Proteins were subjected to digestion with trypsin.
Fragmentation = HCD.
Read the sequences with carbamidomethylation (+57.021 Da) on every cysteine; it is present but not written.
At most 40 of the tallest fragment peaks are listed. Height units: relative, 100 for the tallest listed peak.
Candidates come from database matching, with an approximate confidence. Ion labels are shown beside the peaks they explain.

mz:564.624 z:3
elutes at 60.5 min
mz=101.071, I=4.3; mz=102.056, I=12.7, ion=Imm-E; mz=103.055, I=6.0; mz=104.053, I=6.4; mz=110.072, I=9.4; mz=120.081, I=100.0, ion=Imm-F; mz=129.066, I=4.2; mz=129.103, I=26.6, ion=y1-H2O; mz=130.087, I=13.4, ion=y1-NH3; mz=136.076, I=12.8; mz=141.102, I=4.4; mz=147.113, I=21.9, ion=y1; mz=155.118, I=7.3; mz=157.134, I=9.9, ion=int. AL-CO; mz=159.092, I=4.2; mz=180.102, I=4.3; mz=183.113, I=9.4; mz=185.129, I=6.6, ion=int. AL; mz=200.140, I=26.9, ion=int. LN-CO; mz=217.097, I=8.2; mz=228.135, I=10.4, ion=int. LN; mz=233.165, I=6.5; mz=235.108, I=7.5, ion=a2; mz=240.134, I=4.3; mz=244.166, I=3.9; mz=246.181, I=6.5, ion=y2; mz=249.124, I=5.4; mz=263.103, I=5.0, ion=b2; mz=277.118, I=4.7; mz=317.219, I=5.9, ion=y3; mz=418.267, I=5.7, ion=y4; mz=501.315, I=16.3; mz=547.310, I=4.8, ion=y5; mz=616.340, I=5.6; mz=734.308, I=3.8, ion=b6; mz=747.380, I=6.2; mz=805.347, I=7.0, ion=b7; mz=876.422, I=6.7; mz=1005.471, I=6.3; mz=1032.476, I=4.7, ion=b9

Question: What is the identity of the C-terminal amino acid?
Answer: That is lysine (K).

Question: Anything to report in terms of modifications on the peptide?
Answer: No, there is none to report.

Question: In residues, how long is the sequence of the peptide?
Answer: Residue count: 15.

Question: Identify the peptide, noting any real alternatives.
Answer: FDAERDALNIETAVK (prob. 99%)

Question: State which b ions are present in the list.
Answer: b2, b6, b7 and b9.

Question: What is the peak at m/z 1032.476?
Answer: m/z 1032.476 is due to b9, that is, the first 9 residues (FDAERDALN), charge 1+.

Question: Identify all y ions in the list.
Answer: y1, y2, y3, y4 and y5.